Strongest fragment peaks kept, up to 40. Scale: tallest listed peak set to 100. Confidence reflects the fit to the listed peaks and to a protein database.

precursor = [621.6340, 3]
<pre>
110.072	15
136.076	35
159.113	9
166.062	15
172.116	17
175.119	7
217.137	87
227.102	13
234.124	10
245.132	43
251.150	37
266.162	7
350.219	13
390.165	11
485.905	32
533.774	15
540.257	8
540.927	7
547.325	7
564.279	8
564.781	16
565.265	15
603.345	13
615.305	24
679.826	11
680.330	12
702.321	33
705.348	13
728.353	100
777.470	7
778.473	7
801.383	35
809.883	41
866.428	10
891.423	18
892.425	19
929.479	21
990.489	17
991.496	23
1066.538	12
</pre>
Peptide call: MLYPEYHKVHQMMR (very strong)
Modifications: none | Elemental formula: C83H127N23O20S3 | Calculated mass: 1861.8790 Da | Precursor error: +0.6 ppm | Intensity explained: 70% | Species: Homo sapiens | Order taken from the database: Q11-M13
Fragment annotation: imm(H) 110.072; imm(Y) 136.076; y1 175.119; a2 217.137; internal PE 227.102; b2 245.132; internal HK 266.162; internal YPE 390.165; y11^3 485.905; y8^2 533.774; y12^3 540.257; y4 565.265; y9^2 615.305; y10^2 679.826; y10^2+i 680.330; y5 702.321; y11^2 728.353; y6 801.383; y12^2 809.883; y13^2 866.428; y7 929.479; y8 1066.538

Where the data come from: Sample organism: Homo sapiens. Protease: trypsin. Fragmentation was carried out by HCD.